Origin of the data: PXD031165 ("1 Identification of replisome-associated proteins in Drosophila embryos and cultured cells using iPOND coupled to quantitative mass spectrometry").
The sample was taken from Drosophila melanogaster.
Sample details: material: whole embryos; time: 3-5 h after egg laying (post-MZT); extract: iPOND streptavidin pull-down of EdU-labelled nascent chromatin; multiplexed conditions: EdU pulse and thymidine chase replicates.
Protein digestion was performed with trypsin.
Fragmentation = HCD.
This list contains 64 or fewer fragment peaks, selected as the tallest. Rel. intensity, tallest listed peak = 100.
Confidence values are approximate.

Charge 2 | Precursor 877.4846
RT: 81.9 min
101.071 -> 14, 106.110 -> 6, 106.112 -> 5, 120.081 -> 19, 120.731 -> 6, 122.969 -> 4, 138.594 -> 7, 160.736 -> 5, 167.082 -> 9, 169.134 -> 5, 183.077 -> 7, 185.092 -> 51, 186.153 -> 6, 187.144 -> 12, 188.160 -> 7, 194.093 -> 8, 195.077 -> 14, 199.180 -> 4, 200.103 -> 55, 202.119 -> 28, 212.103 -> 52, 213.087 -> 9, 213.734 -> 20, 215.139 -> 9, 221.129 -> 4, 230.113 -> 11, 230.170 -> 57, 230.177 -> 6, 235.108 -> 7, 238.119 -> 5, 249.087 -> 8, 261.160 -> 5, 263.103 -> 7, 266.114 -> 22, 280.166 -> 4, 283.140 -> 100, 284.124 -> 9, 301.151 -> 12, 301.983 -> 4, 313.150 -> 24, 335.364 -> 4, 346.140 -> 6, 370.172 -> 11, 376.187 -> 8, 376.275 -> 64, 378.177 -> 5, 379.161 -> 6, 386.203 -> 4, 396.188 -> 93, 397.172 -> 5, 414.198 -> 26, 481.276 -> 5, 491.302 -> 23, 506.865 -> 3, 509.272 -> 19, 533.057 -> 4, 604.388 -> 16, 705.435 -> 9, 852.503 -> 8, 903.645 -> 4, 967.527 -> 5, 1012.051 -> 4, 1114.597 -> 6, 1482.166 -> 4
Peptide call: (ac)-AAQTILFDFTLDK(tmt) (99%)
Calculated mass: 1752.9501 Da; Mass error: +2.6 ppm; Explained intensity: 58%; Bonds covered: 10 of 12; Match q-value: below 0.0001; Neutral mass: 1752.955 Da; Order not shown by the fragments: A1-A2
Assigned peaks:
101.071 -> 14 (imm Q), 106.110 -> 6 (?), 106.112 -> 5 (?), 120.081 -> 19 (imm F), 120.731 -> 6 (?), 122.969 -> 4 (?), 138.594 -> 7 (?), 160.736 -> 5 (?), 167.082 -> 9 (b2-H2O), 169.134 -> 5 (?), 183.077 -> 7 (?), 185.092 -> 51 (b2), 186.153 -> 6 (?), 187.144 -> 12 (?), 188.160 -> 7 (?), 194.093 -> 8 (?), 195.077 -> 14 (?), 199.180 -> 4 (?), 200.103 -> 55 (?), 202.119 -> 28 (?), 212.103 -> 52 (?), 213.087 -> 9 (?), 213.734 -> 20 (?), 215.139 -> 9 (?), 221.129 -> 4 (?), 230.113 -> 11 (?), 230.170 -> 57 (tag ion), 230.177 -> 6 (?), 235.108 -> 7 (?), 238.119 -> 5 (?), 249.087 -> 8 (?), 261.160 -> 5 (?), 263.103 -> 7 (?), 266.114 -> 22 (?), 280.166 -> 4 (?), 283.140 -> 100 (internal AQT-H2O), 284.124 -> 9 (?), 301.151 -> 12 (internal AQT), 301.983 -> 4 (?), 313.150 -> 24 (b3), 335.364 -> 4 (?), 346.140 -> 6 (?), 370.172 -> 11 (?), 376.187 -> 8 (internal LFD), 376.275 -> 64 (y1), 378.177 -> 5 (?), 379.161 -> 6 (?), 386.203 -> 4 (a4), 396.188 -> 93 (b4-H2O), 397.172 -> 5 (b4-NH3), 414.198 -> 26 (b4), 481.276 -> 5 (?), 491.302 -> 23 (y2), 506.865 -> 3 (?), 509.272 -> 19 (b5-H2O), 533.057 -> 4 (?), 604.388 -> 16 (y3), 705.435 -> 9 (y4), 852.503 -> 8 (y5), 903.645 -> 4 (?), 967.527 -> 5 (y6), 1012.051 -> 4 (?), 1114.597 -> 6 (y7), 1482.166 -> 4 (?)